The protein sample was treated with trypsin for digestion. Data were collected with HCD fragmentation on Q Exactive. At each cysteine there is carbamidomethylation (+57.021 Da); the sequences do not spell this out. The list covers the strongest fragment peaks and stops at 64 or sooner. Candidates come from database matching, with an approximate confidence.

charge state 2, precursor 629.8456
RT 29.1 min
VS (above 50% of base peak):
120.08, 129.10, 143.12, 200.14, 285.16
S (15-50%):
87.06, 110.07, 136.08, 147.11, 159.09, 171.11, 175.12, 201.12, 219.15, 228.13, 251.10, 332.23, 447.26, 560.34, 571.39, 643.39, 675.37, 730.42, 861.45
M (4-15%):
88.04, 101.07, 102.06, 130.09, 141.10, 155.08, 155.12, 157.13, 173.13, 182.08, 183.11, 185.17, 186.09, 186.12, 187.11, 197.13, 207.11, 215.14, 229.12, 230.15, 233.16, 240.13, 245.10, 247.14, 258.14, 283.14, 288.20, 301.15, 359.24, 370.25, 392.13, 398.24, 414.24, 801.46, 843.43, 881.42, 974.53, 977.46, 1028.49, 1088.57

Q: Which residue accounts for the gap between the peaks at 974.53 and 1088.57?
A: A difference of 114.04 is observed; it matches asparagine (N), residue mass 114.04.

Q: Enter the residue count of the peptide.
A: The peptide has 11 residues.

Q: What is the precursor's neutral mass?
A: The m/z less the proton mass (1.00728), all multiplied by 2, is 1257.677 Da.

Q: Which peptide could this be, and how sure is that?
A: GINLWDIN(deam)GKK
Confidence in the match: very strong, 99%
Also possible: none close

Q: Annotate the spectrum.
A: 87.06 is imm. N, 88.04 is imm. D, 129.10 is y1-H2O, 130.09 is y1-NH3, 143.12 is a2, 147.11 is y1, 159.09 is imm. W, 171.11 is b2, 285.16 is b3, 301.15 is N(deam)GK internal, 332.23 is y3, 370.25 is a4, 398.24 is b4, 414.24 is IN(deam)GK internal, 447.26 is y4, 560.34 is y5, 675.37 is y6, 843.43 is y7-H2O, 861.45 is y7, 974.53 is y8, 1088.57 is y9

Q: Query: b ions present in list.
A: b2, b3 and b4.

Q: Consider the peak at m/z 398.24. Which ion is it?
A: The ion observed at m/z 398.24 is b4. It represents the first 4 residues (GINL), charge 1+.

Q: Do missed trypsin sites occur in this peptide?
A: 1; cleavage was missed after K10.

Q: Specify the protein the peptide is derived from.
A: Acetylornithine aminotransferase (argD, A3DGK8, Acetivibrio thermocellus), residues 31 to 41.